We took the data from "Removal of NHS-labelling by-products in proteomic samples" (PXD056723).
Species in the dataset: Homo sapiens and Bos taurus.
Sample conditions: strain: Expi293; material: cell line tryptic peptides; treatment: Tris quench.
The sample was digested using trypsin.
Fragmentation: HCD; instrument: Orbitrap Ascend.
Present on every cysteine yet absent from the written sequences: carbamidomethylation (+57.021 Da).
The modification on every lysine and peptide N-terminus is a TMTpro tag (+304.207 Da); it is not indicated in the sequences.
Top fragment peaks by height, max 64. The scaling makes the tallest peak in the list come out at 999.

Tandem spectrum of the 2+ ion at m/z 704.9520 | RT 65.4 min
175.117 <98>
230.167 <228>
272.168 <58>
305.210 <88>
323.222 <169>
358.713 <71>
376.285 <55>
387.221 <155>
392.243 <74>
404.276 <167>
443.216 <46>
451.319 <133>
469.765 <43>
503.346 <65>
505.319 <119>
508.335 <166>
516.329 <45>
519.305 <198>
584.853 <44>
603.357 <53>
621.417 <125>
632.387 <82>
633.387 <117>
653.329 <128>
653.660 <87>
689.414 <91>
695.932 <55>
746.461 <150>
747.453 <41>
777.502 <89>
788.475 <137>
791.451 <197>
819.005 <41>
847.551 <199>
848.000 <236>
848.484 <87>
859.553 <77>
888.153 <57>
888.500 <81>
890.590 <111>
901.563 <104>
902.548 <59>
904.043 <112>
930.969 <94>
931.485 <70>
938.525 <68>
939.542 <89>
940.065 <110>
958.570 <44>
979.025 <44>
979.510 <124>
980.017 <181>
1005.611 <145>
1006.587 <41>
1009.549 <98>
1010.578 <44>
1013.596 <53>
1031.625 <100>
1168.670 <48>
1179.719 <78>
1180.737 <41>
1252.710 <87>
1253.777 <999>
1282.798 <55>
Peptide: VDLGVLGK [high]
Mods: only the fixed ones
Elemental formula: C52[13C]14H115N11[15N]4O17
Monoisotopic mass: 1407.8946 Da
Explained intensity: 25%
Measured neutral mass: 1407.889 Da
Stretches of unproven order: none
Annotation: y1 (451.319), y2 (508.335), y3 (621.417), y5 (777.502), y6 (890.590), y7 (1005.611), b1 (404.276), b2 (519.305), b3 (632.387), b4 (689.414), b5 (788.475), b6 (901.563), b7 (958.570), a1 (376.285), precursor-18^2+ (695.932), cleaved tag (305.210)